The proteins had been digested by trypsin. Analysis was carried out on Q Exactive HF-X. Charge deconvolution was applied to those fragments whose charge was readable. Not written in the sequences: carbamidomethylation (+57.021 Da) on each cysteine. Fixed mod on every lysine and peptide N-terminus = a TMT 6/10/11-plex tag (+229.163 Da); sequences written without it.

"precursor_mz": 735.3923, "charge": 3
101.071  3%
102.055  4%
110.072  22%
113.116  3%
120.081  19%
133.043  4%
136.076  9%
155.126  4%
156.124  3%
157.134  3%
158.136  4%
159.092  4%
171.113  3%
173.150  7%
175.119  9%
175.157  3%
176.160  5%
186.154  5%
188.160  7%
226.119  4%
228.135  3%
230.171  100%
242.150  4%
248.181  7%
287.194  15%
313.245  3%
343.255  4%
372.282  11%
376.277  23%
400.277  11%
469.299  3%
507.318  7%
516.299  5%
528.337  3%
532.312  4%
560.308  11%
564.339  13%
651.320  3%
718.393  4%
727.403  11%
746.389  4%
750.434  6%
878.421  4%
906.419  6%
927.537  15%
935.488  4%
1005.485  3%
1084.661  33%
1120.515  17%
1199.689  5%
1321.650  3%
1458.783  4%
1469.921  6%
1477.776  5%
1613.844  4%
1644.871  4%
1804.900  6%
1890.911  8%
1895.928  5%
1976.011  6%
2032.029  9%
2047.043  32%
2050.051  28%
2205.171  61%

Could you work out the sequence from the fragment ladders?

A neutral mass of 2203.155 Da follows from the precursor at m/z 735.3923 with charge 3+.

The y ions, taken from the C-terminus, build up from water plus a proton (19.018):
y1 376.277: +357.259 = K(+229.16)
y2 507.318: +131.041 = M
y3 564.339: +57.021 = G
y4 727.403: +163.064 = Y
y5 1084.661: +357.258 = K(+229.16)
y6 1199.689: +115.028 = D
y8 1458.783: +259.094 = possibly C(+57.02) + V, or M + Q
y9 1644.871: +186.088 = W
y10 1804.900: +160.029 = C(+57.02)
From: last y ion; to: whole peptide (MH+); difference: 399.26 = possibly A + V, or G + L/I, after taking off the terminal +229.16

Starting from a proton (1.007), the b series reads from the N-terminus:
b1 287.194: +286.187 = G with the terminal +229.16
b2 400.277: +113.083 = L/I
b3 560.308: +160.031 = C(+57.02)
b4 746.389: +186.081 = W
b5 906.419: +160.030 = C(+57.02)
b6 1005.485: +99.066 = V
b7 1120.515: +115.030 = D
b8 1477.776: +357.261 = K(+229.16)

GICWCVDKYGMK, calculated mass 2203.156 Da, is the peptide that was matched. The masses do not tell L from I, so that choice is not read from the ladders.

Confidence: 0.99
Peaks accounted for: 133.043 is immonium C(cam); 136.076 is immonium Y; 159.092 is immonium W; 230.171 is cleaved tag; 287.194 is b1; 372.282 is a2; 376.277 is y1; 400.277 is b2; 507.318 is y2; 532.312 is a3; 560.308 is b3; 564.339 is y3; 718.393 is a4; 727.403 is y4; 746.389 is b4; 878.421 is a5; 906.419 is b5; 1005.485 is b6; 1084.661 is y5; 1120.515 is b7; 1199.689 is y6; 1458.783 is y8; 1477.776 is b8; 1644.871 is y9; 1804.900 is y10